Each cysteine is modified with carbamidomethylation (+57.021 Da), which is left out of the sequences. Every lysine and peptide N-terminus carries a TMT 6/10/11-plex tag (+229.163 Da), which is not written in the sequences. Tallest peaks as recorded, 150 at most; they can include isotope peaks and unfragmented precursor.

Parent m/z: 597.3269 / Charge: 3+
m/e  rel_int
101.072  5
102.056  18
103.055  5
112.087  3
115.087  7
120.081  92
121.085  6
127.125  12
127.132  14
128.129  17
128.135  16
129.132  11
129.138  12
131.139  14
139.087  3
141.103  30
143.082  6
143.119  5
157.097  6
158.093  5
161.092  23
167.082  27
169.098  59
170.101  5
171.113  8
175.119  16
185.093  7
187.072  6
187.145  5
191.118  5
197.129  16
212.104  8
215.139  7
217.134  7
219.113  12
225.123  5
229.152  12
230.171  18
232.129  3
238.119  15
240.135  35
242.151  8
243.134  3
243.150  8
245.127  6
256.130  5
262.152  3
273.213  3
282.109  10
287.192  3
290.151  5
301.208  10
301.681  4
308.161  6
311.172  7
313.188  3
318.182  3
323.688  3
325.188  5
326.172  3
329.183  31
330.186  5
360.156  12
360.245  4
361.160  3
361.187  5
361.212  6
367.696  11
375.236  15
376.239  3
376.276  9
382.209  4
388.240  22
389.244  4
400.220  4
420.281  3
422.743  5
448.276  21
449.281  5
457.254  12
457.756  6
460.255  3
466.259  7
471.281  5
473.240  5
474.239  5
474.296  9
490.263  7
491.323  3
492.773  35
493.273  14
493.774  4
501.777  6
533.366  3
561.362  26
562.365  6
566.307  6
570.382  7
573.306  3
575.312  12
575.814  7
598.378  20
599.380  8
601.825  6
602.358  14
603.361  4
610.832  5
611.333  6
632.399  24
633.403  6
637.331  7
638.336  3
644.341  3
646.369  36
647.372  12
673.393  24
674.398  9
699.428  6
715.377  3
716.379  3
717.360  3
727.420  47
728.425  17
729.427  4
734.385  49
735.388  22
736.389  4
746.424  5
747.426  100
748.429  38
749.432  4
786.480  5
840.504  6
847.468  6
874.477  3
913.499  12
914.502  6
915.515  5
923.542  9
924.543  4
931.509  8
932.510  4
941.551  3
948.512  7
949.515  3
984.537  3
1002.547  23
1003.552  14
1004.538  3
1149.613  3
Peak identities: F immonium at 120.081 | F immonium 13C at 121.085 | reporter ion at 127.125 | reporter ion at 127.132 | reporter ion at 128.129 | reporter ion at 128.135 | reporter ion at 129.132 | reporter ion at 129.138 | reporter ion at 131.139 | y2-H2O at 143.082 | y2 at 161.092 | cleaved tag at 230.171 | y3 at 232.129 | PSA-H2O internal at 238.119 | AAP internal at 240.135 | AVA internal at 242.151 | PSA internal at 256.130 | a1 at 273.213 | AFA internal at 290.151 | b1 at 301.208 | y4-H2O at 311.172 | AVAA internal at 313.188 | FAV internal at 318.182 | y4 at 329.183 | y4 13C at 330.186 | y5 at 400.220 | a2 at 420.281 | b2 at 448.276 | b2 13C at 449.281 | PSAFA internal at 474.239 | a3 at 533.366 | b3 at 561.362 | b3 13C at 562.365 | PSAFAV internal at 573.306 | b4 at 632.399 | b4 13C at 633.403 | b5 at 747.426 | b5 13C at 748.429 | b5 13C2 at 749.432 | b7-H2O at 913.499 | b7-H2O 13C at 914.502 | b7 at 931.509 | b7 13C at 932.510 | b8-H2O at 984.537 | b8 at 1002.547 | b8 13C at 1003.552 | b9 at 1149.613
Proposed sequence: AFLADPSAFAVAAPAAA [almost certain]
Theoretical neutral mass: 1788.9613 Da
Matched intensity: 42%
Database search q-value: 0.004
Peptide ends: one end was not made by the enzyme
Order not fixed by the main ion series: P6-S7, A10-A12

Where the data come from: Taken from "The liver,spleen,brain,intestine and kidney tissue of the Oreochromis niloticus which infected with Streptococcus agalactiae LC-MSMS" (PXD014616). Species sampled: Oreochromis niloticus niloticus. Recorded for this sample: fraction: 5. The sample was digested using trypsin. The fragmentation method was HCD, and the measurements were made on Q Exactive.